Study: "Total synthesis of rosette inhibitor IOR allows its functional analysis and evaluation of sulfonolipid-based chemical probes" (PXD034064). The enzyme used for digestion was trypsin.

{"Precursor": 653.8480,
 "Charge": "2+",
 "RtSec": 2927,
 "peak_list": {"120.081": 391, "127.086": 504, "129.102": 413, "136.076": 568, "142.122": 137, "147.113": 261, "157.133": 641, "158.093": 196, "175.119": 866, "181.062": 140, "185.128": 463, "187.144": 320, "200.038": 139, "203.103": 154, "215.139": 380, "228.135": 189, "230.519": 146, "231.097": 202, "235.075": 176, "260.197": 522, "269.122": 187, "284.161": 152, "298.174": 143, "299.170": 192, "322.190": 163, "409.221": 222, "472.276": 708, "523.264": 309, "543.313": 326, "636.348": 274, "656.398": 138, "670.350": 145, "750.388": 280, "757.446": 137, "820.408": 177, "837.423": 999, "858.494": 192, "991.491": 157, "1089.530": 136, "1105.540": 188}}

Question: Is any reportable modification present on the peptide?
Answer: Yes, specifically oxidation on M4.

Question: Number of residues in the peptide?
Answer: The peptide has 12 residues.

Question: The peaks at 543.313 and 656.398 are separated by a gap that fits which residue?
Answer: The difference is 113.085, which corresponds to leucine or isoleucine (L/I), residue mass 113.084.

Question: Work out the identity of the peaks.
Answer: 129.102 y1-18, 147.113 y1, 187.144 a2, 215.139 b2, 260.197 y2, 284.161 b3-18, 472.276 y4, 543.313 y5, 656.398 y6, 757.446 y7, 858.494 y8

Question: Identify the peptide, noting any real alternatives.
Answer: LTSM(ox)TTIAPDLK, probability 0.99